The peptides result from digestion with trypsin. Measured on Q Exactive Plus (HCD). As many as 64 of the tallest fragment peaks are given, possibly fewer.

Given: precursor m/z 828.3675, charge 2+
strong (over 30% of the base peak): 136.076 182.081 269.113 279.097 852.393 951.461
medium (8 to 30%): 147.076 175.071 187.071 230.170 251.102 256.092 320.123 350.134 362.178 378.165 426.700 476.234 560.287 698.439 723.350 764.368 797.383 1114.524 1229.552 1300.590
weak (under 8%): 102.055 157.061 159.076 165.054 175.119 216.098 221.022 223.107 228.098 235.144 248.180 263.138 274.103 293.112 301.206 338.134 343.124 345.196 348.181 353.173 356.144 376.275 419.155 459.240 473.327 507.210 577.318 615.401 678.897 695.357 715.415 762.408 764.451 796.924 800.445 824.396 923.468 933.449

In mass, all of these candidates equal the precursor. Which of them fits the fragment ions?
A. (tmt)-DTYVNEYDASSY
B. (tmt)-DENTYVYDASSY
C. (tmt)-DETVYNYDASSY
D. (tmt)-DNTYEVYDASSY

Choose D, (tmt)-DNTYEVYDASSY. Count the b and y ions that match: 8 for A, 9 for B, 8 for C and 12 for D.

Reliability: 99%
Interpreted peaks: E immonium = 102.06, Y immonium = 136.08, internal SS-CO = 147.08, internal SS-H2O = 157.06, internal AS = 159.08, internal SS = 175.07, y1 = 182.08, internal DA = 187.07, internal NT = 216.10, cleaved tag = 230.17, internal VY-CO = 235.14, y2-H2O = 251.10, internal DAS-H2O = 256.09, internal VY = 263.14, y2 = 269.11, internal DAS = 274.10, internal YD = 279.10, internal YE = 293.11, y3-H2O = 338.13, b1 = 345.20, internal YDA = 350.13, y3 = 356.14, internal VYD = 378.17, b2 = 459.24, internal EVYD = 507.21, b3 = 560.29, a4 = 695.36, b4 = 723.35, a5 = 824.40, b5 = 852.39, a6 = 923.47, b6-H2O = 933.45, b6 = 951.46, b7 = 1114.52, b8 = 1229.55, b9 = 1300.59